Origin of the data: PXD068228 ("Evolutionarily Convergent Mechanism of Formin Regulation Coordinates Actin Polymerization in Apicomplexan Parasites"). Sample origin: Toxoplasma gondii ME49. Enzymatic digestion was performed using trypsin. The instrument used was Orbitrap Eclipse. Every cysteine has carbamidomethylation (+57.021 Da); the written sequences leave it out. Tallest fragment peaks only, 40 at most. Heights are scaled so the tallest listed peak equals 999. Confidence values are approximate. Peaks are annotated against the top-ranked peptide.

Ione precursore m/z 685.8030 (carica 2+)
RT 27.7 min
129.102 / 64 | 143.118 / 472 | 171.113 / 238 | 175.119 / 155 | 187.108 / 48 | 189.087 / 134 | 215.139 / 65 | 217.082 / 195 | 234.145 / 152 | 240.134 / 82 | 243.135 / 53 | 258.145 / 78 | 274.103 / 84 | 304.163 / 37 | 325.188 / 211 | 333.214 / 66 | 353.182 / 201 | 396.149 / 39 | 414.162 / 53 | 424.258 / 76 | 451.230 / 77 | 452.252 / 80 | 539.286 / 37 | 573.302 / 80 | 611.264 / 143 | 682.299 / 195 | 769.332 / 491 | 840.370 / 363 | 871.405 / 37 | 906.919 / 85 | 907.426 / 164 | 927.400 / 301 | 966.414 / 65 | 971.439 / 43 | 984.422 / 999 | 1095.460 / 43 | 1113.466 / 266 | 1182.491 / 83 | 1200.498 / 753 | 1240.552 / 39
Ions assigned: 175.12 y1, 304.16 y2, 451.23 y3, 611.26 y4, 682.30 y5, 769.33 y6, 840.37 y7, 927.40 y8, 984.42 y9, 1113.47 y10, 1200.50 y11, 171.11 b2, 258.15 b3, 966.41 y9-H2O, 1095.46 y10-H2O, 1182.49 y11-H2O, 240.13 b3-H2O, 143.12 a2, 187.11 internal VS, 189.09 internal SE-CO, 217.08 internal SE, 274.10 internal SEG
Putative peptide: AVSEGSASACFER
Confidence: almost certain
Not ruled out: nothing close
Modified residues: only the fixed ones; Chemical formula: C55H87N17O22S; Calculated monoisotopic mass: 1369.5932 Da; Error: -1.3 ppm; Matched intensity: 77%; Bond coverage: 11 of 12; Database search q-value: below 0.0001; Species: Toxoplasma gondii; Measured neutral mass: 1369.591 Da; Order not fixed by the main ion series: A1-V2